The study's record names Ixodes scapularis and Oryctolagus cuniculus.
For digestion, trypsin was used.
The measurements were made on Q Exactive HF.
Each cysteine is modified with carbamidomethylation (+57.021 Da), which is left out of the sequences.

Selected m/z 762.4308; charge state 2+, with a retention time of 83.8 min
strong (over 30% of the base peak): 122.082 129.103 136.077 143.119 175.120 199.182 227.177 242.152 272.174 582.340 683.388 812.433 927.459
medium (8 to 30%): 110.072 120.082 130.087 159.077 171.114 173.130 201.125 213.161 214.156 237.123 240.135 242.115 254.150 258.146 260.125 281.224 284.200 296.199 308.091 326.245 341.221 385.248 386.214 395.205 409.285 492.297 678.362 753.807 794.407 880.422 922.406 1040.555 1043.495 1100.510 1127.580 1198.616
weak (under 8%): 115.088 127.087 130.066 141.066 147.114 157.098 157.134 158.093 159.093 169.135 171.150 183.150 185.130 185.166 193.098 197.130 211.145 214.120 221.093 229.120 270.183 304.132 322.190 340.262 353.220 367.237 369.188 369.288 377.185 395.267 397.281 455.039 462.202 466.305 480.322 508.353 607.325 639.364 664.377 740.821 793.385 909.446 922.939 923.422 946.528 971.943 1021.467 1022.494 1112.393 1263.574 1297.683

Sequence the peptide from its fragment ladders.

A neutral mass of 1522.847 Da follows from the precursor at m/z 762.4308 with charge 2+.

y series, read from the C-terminus, starting from water plus a proton (19.018):
y1 175.120: +156.102 = R
y2 272.174: +97.054 = P
y3 386.214: +114.040 = N
y5 582.340: +196.126 = maybe P + V; order not shown
y6 683.388: +101.048 = T
y7 812.433: +129.045 = E
y8 927.459: +115.026 = D
y10 1127.580: +200.121 = maybe L/I + S, or T + V; order not shown
y11 1198.616: +71.036 = A
y12 1297.683: +99.067 = V
Intact peptide (MH+) less the final y ion: 226.17 = possibly L/I + L/I

The b ladder begins at 1.007 (a proton) and is read from the N-terminus:
b2 227.177: +226.170 = possibly L/I + L/I
b3 326.245: +99.068 = V
b4 397.281: +71.036 = A

That gives [226.170 Da]VA[200.121 Da]DET[196.126 Da]NPR; these steps do not settle the rest.

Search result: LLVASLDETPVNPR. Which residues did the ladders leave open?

226.170 Da is LL, whose residues add up to 226.168.
200.121 Da is SL, whose residues add up to 200.116.
196.126 Da is PV, whose residues add up to 196.121.
Whole peptide: calculated 1522.836 Da, measured 1522.847.

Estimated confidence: firm, 99%
Ions assigned: 158.09 (y1-NH3), 175.12 (y1), 199.18 (a2), 227.18 (b2), 240.14 (int VAS-H2O), 258.15 (int VAS), 272.17 (y2), 284.20 (int LVA), 326.25 (b3), 369.19 (y3-NH3), 369.29 (a4), 386.21 (y3), 397.28 (b4), 466.31 (b5-H2O), 582.34 (y5), 683.39 (y6), 812.43 (y7), 909.45 (y8-H2O), 927.46 (y8), 1127.58 (y10), 1198.62 (y11), 1297.68 (y12)